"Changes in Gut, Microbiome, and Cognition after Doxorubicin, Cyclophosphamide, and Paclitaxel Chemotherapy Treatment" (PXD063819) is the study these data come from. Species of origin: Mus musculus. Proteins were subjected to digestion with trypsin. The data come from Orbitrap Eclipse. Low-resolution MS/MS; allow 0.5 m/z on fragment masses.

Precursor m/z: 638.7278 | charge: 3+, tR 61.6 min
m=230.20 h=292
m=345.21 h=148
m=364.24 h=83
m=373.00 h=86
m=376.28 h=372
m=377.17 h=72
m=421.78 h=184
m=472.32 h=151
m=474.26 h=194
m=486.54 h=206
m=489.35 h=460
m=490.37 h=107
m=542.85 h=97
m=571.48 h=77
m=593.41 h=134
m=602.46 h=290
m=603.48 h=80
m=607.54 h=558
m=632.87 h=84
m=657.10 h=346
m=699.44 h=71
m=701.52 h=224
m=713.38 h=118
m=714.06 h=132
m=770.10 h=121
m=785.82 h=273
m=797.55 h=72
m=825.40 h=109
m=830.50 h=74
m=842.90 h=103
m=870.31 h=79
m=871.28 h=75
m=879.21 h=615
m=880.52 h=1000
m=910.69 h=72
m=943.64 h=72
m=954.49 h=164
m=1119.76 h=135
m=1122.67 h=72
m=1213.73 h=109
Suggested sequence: [TMT6plex]-SRPGRPADFVLLK[TMT6plex]
Chance of being right: 75%
Other possibilities: none
Peaks accounted for: 880.52 b6, 607.54 b9^2+, 489.35 y2, 376.28 y1, 657.10 b10^2+, 602.46 y3, 701.52 y4, 472.32 y2-NH3, 770.10 b12^2+, 713.38 b11^2+, 1213.73 b9, 490.37 y2 M+1, 632.87 p-H2O^3+, 603.48 y3 M+1, 830.50 y5-H2O, 377.17 y1 M+1